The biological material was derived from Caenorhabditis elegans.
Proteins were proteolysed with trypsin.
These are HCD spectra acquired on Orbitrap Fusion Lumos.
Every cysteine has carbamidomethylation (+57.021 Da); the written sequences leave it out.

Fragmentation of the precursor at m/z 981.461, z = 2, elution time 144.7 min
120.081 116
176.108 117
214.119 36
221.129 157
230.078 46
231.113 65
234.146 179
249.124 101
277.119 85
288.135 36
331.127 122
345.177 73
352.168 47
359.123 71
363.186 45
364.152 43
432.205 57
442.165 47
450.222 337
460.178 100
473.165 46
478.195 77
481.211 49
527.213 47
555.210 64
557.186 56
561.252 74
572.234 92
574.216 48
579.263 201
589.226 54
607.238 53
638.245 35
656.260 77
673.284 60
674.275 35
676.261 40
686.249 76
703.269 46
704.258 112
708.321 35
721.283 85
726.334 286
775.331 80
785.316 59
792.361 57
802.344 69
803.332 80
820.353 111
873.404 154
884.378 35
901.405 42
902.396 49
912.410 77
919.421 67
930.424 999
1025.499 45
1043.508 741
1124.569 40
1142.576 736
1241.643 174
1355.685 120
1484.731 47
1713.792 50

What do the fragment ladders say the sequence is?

The neutral mass of the precursor (m/z 981.461, 2+) is 1960.907 Da.

y series | from C-terminus | start H2O + H+ (19.018):
y2 234.146: +215.128 = possibly K + S
y3 363.186: +129.040 = E
y4 450.222: +87.036 = S
y5 579.263: +129.041 = E
y6 726.334: +147.071 = F
y7 873.404: +147.070 = F
y8 930.424: +57.020 = G
y9 1043.508: +113.084 = L/I
y10 1142.576: +99.068 = V
y11 1241.643: +99.067 = V
y12 1355.685: +114.042 = N
y13 1484.731: +129.046 = E
y(n) 1713.792: +229.061 = possibly D + N
The gap from the last y ion to the whole peptide (MH+) is 248.12, which corresponds to possibly F + T

Here is the b series, read from the N-terminus and starting from a proton (1.007):
b2 249.124: +248.117 = possibly F + T
b(n) 478.195: +229.071 = possibly D + N
b(n) 607.238: +129.043 = E
b(n) 721.283: +114.045 = N
b(n) 820.353: +99.070 = V
b(n) 919.421: +99.068 = V

Result: (248.117 Da)(229.071 Da)ENVVLGFFESE(215.128 Da), incomplete where a mass is shown. Mass does not tell L from I, so L stands for either.

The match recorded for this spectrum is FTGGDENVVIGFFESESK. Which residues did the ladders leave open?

FT accounts for the 248.117 gap (calc. 248.116).
GGD accounts for the 229.071 gap (calc. 229.070).
SK accounts for the 215.128 gap (calc. 215.127).
The peptide's calculated mass is 1960.905 Da.

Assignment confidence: 99%
Peaks accounted for: {"120.08": "immonium F", "214.12": "int. NV", "221.13": "a(2)", "230.08": "int. GGD", "231.11": "b(2)-18", "234.15": "y(2)", "249.12": "b(2)", "277.12": "int. FE", "288.14": "b(3)-18", "331.13": "int. TGGD", "345.18": "y(3)-18", "352.17": "int. GFF", "359.12": "int. DEN", "363.19": "y(3)", "364.15": "int. FES", "450.22": "y(4)", "478.20": "b(5)", "481.21": "int. GFFE", "561.25": "y(5)-18", "579.26": "y(5)", "589.23": "b(6)-18", "607.24": "b(6)", "703.27": "b(7)-18", "704.26": "b(7)-17", "708.32": "y(6)-18", "721.28": "b(7)", "726.33": "y(6)", "792.36": "a(8)", "802.34": "b(8)-18", "820.35": "b(8)", "873.40": "y(7)", "901.41": "b(9)-18", "902.40": "b(9)-17", "912.41": "y(8)-18", "919.42": "b(9)", "930.42": "y(8)", "1025.50": "y(9)-18", "1043.51": "y(9)", "1124.57": "y(10)-18", "1142.58": "y(10)", "1241.64": "y(11)", "1355.69": "y(12)", "1484.73": "y(13)", "1713.79": "y(16)"}